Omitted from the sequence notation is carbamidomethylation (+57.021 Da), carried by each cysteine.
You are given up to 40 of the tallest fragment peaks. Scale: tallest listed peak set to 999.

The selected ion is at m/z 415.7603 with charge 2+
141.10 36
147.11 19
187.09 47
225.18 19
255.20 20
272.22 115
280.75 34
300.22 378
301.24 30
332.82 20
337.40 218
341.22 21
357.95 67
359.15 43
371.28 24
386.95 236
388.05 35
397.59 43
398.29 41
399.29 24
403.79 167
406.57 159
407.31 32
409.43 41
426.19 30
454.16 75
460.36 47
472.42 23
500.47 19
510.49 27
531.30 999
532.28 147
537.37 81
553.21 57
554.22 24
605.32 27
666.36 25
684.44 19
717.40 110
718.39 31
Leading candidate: LWATLVK
Posterior probability: 0.99
Mods: none | Explained intensity: 61% | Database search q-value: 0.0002 | Observed mass: 829.506 Da | Order taken from the database: L5-V6
Fragment matches:
ion	m/z
y5	531.30
b2	300.22
parent-H2O++	406.57
y5 13C	532.28
a2	272.22
y6	717.40
b4-H2O	454.16
y4	460.36
y6 13C	718.39
b6-H2O	666.36
b3	371.28
b4	472.42
y3-H2O	341.22
y1	147.11
b6	684.44

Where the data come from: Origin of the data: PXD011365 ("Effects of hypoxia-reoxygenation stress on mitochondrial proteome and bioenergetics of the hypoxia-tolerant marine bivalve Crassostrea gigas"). This one is from Magallana gigas. Conditions of this sample: material: gill mitochondria; extract: phosphoprotein-enriched mitochondrial proteins. Digestion protease: trypsin. The fragment scans are low resolution (about ±0.5 m/z).